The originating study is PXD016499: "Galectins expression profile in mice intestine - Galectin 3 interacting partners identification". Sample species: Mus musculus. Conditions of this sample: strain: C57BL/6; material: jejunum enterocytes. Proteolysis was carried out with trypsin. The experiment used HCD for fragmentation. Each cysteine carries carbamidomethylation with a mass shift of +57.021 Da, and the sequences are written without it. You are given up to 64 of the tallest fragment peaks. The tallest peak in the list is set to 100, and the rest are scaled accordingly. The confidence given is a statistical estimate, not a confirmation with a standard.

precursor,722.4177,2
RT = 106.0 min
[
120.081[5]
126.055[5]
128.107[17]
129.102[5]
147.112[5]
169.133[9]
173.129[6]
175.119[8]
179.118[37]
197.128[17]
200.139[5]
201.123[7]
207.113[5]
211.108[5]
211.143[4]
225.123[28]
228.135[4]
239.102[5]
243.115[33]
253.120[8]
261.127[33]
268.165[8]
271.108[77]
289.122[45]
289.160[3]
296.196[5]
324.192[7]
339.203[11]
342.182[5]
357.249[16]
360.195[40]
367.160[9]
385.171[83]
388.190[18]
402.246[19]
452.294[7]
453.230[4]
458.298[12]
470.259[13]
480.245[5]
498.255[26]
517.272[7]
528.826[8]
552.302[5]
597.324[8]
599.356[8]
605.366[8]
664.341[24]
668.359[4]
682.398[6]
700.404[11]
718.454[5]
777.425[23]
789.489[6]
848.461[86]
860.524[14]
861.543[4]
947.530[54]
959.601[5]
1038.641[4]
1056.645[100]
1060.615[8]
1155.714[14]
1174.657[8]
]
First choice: (ac)-M(ox)VVPVAALFTPLK (confidence 0.75); or none of these (confidence 0.25)
Fragment assignments:
147.112  y1
357.249  y3
458.298  y4
605.366  y5
718.454  y6
789.489  y7
860.524  y8
959.601  y9
1056.645  y10
528.826  y10++
1155.714  y11
289.122  b2
388.190  b3
129.102  y1-H2O
1038.641  y10-H2O
225.123  b2-CH4SO
271.108  b2-H2O
324.192  b3-CH4SO
261.127  a2
360.195  a3
268.165  internal-PVA
296.196  internal-VVP
339.203  internal-PVAA
599.356  internal-PVAALF
120.081  immonium F